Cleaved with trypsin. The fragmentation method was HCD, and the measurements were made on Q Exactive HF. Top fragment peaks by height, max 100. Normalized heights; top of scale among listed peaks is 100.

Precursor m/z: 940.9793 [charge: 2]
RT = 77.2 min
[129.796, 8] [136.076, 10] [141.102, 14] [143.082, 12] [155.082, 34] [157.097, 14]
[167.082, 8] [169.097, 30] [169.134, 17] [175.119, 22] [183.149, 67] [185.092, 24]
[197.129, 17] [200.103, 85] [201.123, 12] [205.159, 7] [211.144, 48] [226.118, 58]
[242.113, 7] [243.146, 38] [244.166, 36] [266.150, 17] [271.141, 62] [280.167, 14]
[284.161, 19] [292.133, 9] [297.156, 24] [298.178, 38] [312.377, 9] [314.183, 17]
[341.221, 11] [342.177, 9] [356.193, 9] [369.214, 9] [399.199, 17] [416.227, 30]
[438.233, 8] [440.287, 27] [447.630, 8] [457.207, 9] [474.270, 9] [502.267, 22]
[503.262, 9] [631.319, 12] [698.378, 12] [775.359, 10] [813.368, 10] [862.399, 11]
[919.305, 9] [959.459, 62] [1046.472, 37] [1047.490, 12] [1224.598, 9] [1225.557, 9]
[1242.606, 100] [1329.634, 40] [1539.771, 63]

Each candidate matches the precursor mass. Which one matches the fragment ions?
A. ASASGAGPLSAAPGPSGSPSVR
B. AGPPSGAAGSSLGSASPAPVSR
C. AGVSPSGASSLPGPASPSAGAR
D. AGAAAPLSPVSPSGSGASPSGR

D, sequence AGAAAPLSPVSPSGSGASPSGR.

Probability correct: 99%
Fragment matches: 141.102: internal AP-CO; 143.082: internal AA; 157.097: internal SP-CO; 167.082: internal SP-H2O; 169.097: internal AP; 169.134: internal PV-CO; 175.119: y1; 183.149: internal PL-CO; 185.092: internal SP; 197.129: internal PV; 200.103: b3; 201.123: internal LS; 211.144: internal PL; 242.113: internal PSG; 243.146: a4; 266.150: internal SPV-H2O; 271.141: b4; 280.167: internal PLS-H2O; 284.161: internal SPV; 298.178: internal PLS; 314.183: a5; 342.177: b5; 369.214: internal APLS; 399.199: y4-NH3; 416.227: y4; 457.207: internal PSGSGA; 503.262: y5; 631.319: y7; 775.359: y9; 862.399: y10; 959.459: y11; 1046.472: y12; 1224.598: y14-H2O; 1225.557: y14-NH3; 1242.606: y14; 1329.634: y15; 1539.771: y17